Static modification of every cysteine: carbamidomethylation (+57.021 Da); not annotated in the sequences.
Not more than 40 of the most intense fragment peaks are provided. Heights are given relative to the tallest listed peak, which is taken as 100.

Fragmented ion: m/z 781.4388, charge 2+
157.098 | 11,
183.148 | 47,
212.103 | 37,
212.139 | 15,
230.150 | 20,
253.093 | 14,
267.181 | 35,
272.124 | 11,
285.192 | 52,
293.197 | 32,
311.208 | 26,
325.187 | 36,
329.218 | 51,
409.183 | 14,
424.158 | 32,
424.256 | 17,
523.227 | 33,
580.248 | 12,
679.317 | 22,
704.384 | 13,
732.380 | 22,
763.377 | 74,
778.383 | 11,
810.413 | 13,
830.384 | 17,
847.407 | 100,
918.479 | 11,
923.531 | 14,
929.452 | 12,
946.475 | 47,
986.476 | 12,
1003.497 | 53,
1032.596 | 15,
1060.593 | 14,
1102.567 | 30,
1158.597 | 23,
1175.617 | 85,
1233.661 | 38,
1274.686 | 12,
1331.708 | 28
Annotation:
b11: 1175.617
b3: 329.218
y12: 1233.661
int PNI: 325.187
int NGHD: 424.158
b13: 1331.708
b3-H2O: 311.208
b11-NH3: 1158.597
b2: 230.150
int VPNI: 424.256
a10: 1032.596
b2-H2O: 212.139
b10: 1060.593
b9: 923.531
int GHDV: 409.183
y8: 810.413
b12: 1274.686
int DVG: 272.124
Candidate peptides: {"KTVPNIVNGHDVGVL": "99%"}
Molecular formula: C69H116N20O21
Calculated monoisotopic mass: 1560.8624 Da
Explained intensity: 40%
Bonds covered: 8 of 14
Protein: Intestinal acid phosphatase (pho-1, Q19076)
Position in protein: 261-275
Protein's organism: Caenorhabditis elegans
Neutral mass: 1560.863 Da

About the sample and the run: Species: Caenorhabditis elegans. Peptides were generated by digestion with chymotrypsin.